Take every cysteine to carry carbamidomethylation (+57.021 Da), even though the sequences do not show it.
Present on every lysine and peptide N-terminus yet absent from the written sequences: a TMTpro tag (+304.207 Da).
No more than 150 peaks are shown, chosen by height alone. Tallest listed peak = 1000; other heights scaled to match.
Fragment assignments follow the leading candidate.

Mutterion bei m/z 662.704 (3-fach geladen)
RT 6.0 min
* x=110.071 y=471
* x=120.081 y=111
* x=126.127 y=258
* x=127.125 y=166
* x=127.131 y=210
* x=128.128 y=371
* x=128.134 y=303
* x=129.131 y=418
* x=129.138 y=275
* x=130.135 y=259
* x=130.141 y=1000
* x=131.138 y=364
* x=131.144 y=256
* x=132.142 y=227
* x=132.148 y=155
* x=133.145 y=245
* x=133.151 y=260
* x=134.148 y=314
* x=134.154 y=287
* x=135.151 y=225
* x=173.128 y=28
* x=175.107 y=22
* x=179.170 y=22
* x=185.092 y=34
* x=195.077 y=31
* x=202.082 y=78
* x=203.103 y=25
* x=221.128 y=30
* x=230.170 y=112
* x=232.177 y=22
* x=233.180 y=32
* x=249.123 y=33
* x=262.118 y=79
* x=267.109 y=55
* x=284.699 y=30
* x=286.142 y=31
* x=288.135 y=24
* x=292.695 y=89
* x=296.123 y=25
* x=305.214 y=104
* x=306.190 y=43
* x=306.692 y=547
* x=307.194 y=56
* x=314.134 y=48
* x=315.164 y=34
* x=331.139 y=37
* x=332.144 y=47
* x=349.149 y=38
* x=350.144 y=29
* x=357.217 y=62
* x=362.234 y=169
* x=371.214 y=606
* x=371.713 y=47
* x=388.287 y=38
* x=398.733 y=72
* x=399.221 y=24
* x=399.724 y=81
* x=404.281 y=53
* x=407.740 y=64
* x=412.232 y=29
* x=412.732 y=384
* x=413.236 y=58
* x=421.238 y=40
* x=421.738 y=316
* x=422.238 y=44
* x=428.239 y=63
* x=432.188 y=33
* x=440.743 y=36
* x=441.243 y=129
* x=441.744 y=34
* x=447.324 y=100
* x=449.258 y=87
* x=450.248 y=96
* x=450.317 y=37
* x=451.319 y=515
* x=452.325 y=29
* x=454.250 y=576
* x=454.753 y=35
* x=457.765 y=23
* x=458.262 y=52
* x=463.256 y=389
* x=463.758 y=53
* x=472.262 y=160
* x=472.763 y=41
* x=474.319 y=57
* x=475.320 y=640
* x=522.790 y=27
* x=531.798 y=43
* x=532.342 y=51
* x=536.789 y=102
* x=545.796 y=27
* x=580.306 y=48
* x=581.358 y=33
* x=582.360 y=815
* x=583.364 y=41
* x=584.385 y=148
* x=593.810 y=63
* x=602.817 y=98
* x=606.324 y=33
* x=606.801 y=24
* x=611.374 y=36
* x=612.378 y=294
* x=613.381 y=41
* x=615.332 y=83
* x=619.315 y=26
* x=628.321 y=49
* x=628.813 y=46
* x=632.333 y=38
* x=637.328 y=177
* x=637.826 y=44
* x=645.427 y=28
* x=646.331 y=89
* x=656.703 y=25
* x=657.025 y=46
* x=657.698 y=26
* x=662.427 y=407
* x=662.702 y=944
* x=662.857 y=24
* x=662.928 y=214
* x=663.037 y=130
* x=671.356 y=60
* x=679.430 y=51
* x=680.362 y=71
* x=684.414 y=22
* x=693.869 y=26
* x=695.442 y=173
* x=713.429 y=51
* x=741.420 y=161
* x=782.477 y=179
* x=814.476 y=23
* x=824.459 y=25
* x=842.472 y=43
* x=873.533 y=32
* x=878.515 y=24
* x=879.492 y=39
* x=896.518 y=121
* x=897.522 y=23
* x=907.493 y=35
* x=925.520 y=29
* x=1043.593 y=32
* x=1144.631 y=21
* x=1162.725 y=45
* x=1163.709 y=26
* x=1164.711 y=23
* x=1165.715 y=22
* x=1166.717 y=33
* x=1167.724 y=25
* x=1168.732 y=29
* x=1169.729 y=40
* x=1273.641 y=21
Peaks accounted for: y1+ +K 451.319, y2+ +M 582.360, y3+ +I 695.442, y4+ +S 782.477, y5+ +N 896.518, y6+ +F 1043.593, y7+ +T 1144.631, b1+ +G 362.234, b2+ +I 475.320, b3+ +H 612.378, b3++ 306.692, b4+ +E 741.420, b4++ 371.214, b5+ +T 842.472, b5++ 421.738, b6++ +T 472.262, b7++ +F 545.796, b8++ +N 602.817, b9++ +S 646.331, y5-H2O+ 878.515, y5-NH3+ 879.492, b5-H2O+ 824.459, b5-H2O++ 412.732, b6-H2O++ 463.256, b7-H2O++ 536.789, b8-H2O++ 593.810, b9-H2O+ 1273.641, b9-H2O++ 637.328, b10-H2O++ 693.869, a2+ 447.324, a3+ 584.385, a4+ 713.429, a5+ 814.476, p-H2O+++ 656.703, p-NH3+++ 657.025, p+++ 662.702, internal TT-CO 175.107, internal TT-H2O 185.092, internal NS 202.082, internal TT 203.103, internal TF-CO 221.128, internal TF 249.123, internal FN 262.118, internal HE 267.109, internal ETT-H2O 314.134, internal NSI 315.164, internal FNS-H2O 331.139, internal ETT 332.144, internal FNS 349.149, imm H 110.071, imm F 120.081, whole tag 305.214, reporter ion 126.127, reporter ion 127.125, reporter ion 127.131, reporter ion 128.128, reporter ion 128.134, reporter ion 129.131, reporter ion 129.138, reporter ion 130.135, reporter ion 130.141, reporter ion 131.138, reporter ion 131.144, reporter ion 132.142, reporter ion 132.148, reporter ion 133.145, reporter ion 133.151, reporter ion 134.148, reporter ion 134.154, reporter ion 135.151, b3++ 13C 307.194, b4++ 13C 371.713, b5-H2O++ 13C 413.236, b5++ 13C 422.238, y1+ 13C 452.325, b6-H2O++ 13C 463.758, b6++ 13C 472.763, y2+ 13C 583.364, b3+ 13C 613.381, b9-H2O++ 13C 637.826, p+++ 13C 663.037, y5+ 13C 897.522
Leading candidate: GIHETTFNSIMK
Probability correct: 0.99
PTMs: only the fixed ones
Elemental formula: C76[13C]14H146N18[15N]4O25S
Calculated mass: 1985.0901 Da
Explained intensity: 79%
Residues whose order the peaks leave open: none

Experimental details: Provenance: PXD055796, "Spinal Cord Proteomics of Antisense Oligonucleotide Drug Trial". The analysed material came from Homo sapiens. Sample conditions: run type: fraction series; material: spinal cord tissue; extract: high-pH reversed-phase peptide fraction; fraction: 06. Digestion was done with trypsin. Instrument: Orbitrap Astral; fragmentation: HCD.